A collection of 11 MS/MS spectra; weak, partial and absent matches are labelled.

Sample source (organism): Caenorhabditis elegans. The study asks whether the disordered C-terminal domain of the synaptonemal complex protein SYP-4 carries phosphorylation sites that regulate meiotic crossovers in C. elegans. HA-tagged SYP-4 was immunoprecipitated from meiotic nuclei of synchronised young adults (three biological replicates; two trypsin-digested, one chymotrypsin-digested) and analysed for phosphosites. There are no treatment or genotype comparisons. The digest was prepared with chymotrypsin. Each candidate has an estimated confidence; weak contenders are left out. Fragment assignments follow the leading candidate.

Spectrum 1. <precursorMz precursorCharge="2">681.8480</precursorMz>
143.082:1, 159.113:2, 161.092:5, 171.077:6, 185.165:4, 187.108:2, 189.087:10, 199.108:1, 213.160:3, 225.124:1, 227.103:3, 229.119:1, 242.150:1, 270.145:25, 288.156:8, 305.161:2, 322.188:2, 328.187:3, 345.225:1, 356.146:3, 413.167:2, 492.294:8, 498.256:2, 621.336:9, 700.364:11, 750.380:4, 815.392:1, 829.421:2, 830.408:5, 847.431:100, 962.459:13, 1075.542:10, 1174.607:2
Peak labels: y2 (322.188), y4 (492.294), y5 (621.336), y6 (750.380), y7 (847.431), y8 (962.459), y9 (1075.542), y10 (1174.607), b2 (189.087), b3 (288.156), y2-NH3 (305.161), y7-H2O (829.421), y7-NH3 (830.408), b2-H2O (171.077), b3-H2O (270.145), b5-H2O (498.256), a2 (161.092), int SV-CO (159.113), int VL-CO (185.165), int SV (187.108), int PE-CO (199.108), int VL (213.160), int PE (227.103), int LD (229.119), int VLD (328.187), int PEE (356.146), int PEEG (413.167)
Call: TSVLDPEEGIRF 99%
Chemical formula: C60H95N15O21; Precursor mass error: -0.9 ppm; Peptide ends: one end was not made by the enzyme

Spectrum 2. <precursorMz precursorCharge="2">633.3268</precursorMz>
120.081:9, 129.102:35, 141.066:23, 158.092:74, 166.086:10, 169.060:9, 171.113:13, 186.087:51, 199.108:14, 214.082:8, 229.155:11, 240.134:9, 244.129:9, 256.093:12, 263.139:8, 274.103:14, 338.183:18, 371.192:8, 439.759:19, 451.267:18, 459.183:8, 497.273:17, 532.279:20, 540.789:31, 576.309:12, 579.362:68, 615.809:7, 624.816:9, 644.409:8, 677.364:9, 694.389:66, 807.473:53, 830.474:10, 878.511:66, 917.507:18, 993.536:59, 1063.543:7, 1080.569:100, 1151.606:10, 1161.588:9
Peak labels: y2 (338.183), y3 (451.267), y4 (579.362), y5 (694.389), y6 (807.473), y7 (878.511), y7^2 (439.759), y8 (993.536), y8^2 (497.273), y9 (1080.569), y9^2 (540.789), y10 (1151.606), y10^2 (576.309), b2 (186.087), b5 (459.183), y5-NH3 (677.364), y9-NH3 (1063.543), y9-NH3^2 (532.279), b2-NH3 (169.060), b3-NH3 (256.093), a2 (158.092), precursor-NH3^2 (624.816), int DK (244.129), int ASD (274.103)
Call: NASDALDKIRY 99%
Chemical formula: C54H88N16O19; Precursor mass error: -1.7 ppm; Peptide ends: one end was not made by the enzyme

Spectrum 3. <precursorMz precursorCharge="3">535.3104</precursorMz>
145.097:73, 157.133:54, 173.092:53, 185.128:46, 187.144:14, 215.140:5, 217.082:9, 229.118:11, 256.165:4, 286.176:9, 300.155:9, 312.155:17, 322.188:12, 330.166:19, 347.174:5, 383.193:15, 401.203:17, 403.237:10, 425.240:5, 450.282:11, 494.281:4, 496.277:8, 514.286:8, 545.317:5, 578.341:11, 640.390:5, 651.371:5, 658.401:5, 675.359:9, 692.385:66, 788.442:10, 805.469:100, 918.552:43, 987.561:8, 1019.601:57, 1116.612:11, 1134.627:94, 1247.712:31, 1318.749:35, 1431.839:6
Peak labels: y2 (322.188), y3 (450.282), y4 (578.341), y5 (692.385), y6 (805.469), y6^2 (403.237), y7 (918.552), y8 (1019.601), y9 (1134.627), y10 (1247.712), y11 (1318.749), y12 (1431.839), b2 (173.092), b3 (286.176), y5-NH3 (675.359), y6-NH3 (788.442), y9-H2O (1116.612), y11-NH3^2 (651.371), a2 (145.097), int AI-CO (157.133), int AI (185.128), int TI-CO (187.144), int TI (215.140), int DT (217.082), int ID (229.118), int AIA (256.165), int AID (300.155), int IDT-H2O (312.155), int IDT (330.166), int AIDT (401.203)
Call: TAIAIDTIINQKRF 99%
Chemical formula: C72H122N20O21; Precursor mass error: +0.0 ppm; Peptide ends: one end was not made by the enzyme

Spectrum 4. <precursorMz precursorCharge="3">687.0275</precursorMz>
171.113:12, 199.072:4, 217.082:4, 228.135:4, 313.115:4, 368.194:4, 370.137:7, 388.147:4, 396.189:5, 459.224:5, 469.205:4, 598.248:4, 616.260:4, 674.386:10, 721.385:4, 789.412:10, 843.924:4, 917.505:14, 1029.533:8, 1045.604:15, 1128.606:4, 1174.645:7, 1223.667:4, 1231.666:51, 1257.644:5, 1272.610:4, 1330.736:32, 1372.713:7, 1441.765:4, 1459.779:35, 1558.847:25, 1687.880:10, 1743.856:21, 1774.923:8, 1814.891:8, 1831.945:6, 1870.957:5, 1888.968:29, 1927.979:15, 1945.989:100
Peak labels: y6 (674.386), y7 (789.412), y8 (917.505), y9 (1045.604), y10 (1174.645), y11 (1231.666), y12 (1330.736), y13 (1459.779), y14 (1558.847), y15 (1687.880), y16 (1774.923), y17 (1831.945), y18 (1888.968), y19 (1945.989), b2 (171.113), b3 (228.135), b19 (1927.979), y13-H2O (1441.765), y13-H2O^2 (721.385), y18-H2O (1870.957), int SE-H2O (199.072), int SE (217.082)
Call: IGGGSEVEVGEKKDRVTDAL 99%
Chemical formula: C86H147N25O33; Precursor mass error: +0.7 ppm; Peptide ends: one end was not made by the enzyme

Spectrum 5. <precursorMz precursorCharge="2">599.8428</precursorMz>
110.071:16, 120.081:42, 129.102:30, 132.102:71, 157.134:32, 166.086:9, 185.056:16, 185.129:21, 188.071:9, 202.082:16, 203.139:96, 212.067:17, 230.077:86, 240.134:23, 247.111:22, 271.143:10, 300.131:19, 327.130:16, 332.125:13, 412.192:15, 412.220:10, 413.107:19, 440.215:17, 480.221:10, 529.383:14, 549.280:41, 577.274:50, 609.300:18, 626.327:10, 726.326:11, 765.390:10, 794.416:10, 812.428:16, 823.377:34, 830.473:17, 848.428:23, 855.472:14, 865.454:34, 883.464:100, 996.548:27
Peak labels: y1 (132.102), y2 (203.139), b8 (812.428), b9 (883.464), b10 (996.548), y2-H2O (185.129), b2-H2O (240.134), b8-H2O (794.416), b9-H2O (865.454), a9 (855.472), int VNG (271.143), int NGGA (300.131)
Call: EKLNVNGGAIAL 90%
Chemical formula: C52H91N15O17; Precursor mass error: -0.6 ppm; Peptide ends: one end was not made by the enzyme

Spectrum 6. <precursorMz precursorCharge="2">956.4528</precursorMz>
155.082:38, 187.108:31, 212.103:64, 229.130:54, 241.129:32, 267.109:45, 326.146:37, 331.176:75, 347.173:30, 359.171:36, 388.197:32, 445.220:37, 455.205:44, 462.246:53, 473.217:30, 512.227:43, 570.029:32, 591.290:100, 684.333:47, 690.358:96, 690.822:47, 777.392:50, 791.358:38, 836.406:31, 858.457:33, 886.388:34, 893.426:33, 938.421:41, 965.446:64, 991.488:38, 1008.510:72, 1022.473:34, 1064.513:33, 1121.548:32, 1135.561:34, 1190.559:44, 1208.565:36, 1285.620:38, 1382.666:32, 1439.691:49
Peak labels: y6 (684.333), y10 (1008.510), y13 (1285.620), y14 (1382.666), y15 (1439.691), b3 (212.103), b5 (326.146), b6 (473.217), y10-NH3 (991.488), b6-H2O (455.205), b7-H2O (512.227), b11-H2O (886.388), a6 (445.220), int PGGF (359.171), int PGGIH (462.246), int PGGIHE (591.290)
Call: GGPGGFGPGGYPGGIHEVSVN 90%
Chemical formula: C85H122N24O27; Precursor mass error: -0.0 ppm; Peptide ends: one end was not made by the enzyme

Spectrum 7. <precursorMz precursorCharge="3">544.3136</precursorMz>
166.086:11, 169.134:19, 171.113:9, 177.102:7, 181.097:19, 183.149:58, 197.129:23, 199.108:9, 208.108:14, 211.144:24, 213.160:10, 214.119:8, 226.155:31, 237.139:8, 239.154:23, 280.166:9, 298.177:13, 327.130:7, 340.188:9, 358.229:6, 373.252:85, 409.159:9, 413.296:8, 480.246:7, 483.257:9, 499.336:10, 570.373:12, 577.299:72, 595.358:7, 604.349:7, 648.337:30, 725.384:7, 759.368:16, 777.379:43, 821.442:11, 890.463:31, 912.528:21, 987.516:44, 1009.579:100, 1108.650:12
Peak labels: y4 (499.336), y5 (570.373), y9 (912.528), y10 (1009.579), y11 (1108.650), y12-H2O^2 (595.358), b2-H2O (208.108), b6-H2O (604.349), int PTV-H2O (280.166), int PTV (298.177), int PGGD (327.130)
Call: QPPTVVPGGDLAKVPR 90%
Chemical formula: C73H123N21O21; Precursor mass error: -0.8 ppm; Peptide ends: one end was not made by the enzyme

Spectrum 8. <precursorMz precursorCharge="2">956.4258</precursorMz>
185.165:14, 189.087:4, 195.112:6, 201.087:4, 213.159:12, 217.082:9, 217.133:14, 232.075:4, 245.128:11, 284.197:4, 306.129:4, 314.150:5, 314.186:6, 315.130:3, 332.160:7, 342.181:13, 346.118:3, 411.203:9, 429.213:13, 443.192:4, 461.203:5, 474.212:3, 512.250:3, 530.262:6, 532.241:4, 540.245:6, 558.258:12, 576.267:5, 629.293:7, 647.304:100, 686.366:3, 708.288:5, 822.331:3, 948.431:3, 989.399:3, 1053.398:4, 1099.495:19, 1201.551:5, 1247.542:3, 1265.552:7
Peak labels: y3 (306.129), y6 (647.304), b2 (213.159), b3 (284.197), b6 (686.366), b8 (948.431), b11 (1265.552), y2-H2O (201.087), y5-H2O (532.241), y6-H2O (629.293), b11-CH4SO (1201.551), b11-H2O (1247.542), a2 (185.165), int ST (189.087), int PP (195.112), int SE (217.082), int PF-CO (217.133), int AC(+57.02) (232.075), int PF (245.128), int PFS-H2O (314.150), int PFS (332.160), int PPF (342.181), int AC(+57.02)N (346.118), int PPFS (429.213), int PFSE (461.203), int AC(+57.02)NK (474.212), int PPFSE (558.258)
Call: IVAC(+57.02)NKM(+15.99)DSTEPPFSEA 90%
Chemical formula: C80H126N20O30S2; Precursor mass error: -1.0 ppm; Peptide ends: one end was not made by the enzyme

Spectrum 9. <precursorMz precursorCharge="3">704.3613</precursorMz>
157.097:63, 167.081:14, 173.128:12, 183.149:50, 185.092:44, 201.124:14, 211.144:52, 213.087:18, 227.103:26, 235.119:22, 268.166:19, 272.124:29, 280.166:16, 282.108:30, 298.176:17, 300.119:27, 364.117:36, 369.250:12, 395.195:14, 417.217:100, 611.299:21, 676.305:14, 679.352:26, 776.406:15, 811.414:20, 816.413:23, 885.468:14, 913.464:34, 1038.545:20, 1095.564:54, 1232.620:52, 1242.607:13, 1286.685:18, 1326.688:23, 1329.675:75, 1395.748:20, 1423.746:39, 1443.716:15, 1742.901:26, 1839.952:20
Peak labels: y4 (417.217), y6 (611.299), y8 (811.414), y11 (1038.545), y12 (1095.564), y13 (1232.620), y14 (1329.675), y15 (1443.716), y18 (1742.901), y19 (1839.952), b2 (157.097), b3 (272.124), int PS-H2O (167.081), int SL-CO (173.128), int PI-CO (183.149), int PS (185.092), int SL (201.124), int PI (211.144), int DP (213.087), int PH (235.119), int PIG (268.166), int PSL-H2O (280.166), int DPS-H2O (282.108), int PSL (298.176), int DPS (300.119)
Call: GVDPSLVNPHGGAVSIGHPIGM 99%
Chemical formula: C92H147N27O28S; Precursor mass error: -0.4 ppm; Peptide ends: one end was not made by the enzyme

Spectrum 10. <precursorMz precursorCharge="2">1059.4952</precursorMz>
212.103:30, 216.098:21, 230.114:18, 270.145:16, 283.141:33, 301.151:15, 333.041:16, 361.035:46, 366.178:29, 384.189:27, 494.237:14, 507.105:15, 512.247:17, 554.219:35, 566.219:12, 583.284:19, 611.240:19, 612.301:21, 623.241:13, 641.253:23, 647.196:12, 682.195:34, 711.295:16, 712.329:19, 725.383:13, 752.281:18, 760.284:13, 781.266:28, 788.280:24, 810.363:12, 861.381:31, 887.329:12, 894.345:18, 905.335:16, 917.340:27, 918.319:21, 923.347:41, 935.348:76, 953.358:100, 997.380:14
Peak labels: y8 (861.381), b2 (216.098), b4 (384.189), b4-H2O (366.178), b7-NH3 (711.295), b8-NH3 (810.363)
Call: TNPATNEVIAM(+15.99)VPNATQAEM 50% or anything else 50%

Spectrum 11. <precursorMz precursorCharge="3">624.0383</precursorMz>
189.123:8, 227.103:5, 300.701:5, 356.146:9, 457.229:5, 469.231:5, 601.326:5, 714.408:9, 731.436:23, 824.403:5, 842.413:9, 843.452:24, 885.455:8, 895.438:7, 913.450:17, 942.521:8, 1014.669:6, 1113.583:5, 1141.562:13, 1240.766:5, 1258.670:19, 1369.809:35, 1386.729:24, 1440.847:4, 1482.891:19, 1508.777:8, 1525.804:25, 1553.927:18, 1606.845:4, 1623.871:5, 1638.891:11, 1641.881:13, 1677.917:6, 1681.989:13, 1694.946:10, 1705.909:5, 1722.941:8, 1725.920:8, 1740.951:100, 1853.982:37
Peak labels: y2 (189.123), b9 (1014.669), b11 (1240.766), b12 (1369.809), b13 (1482.891), b14 (1553.927), b15 (1681.989)
Call: KKISKKVTTPEEIAQVA 90%
Chemical formula: C83H148N22O26; Precursor mass error: -0.2 ppm; Peptide ends: one end was not made by the enzyme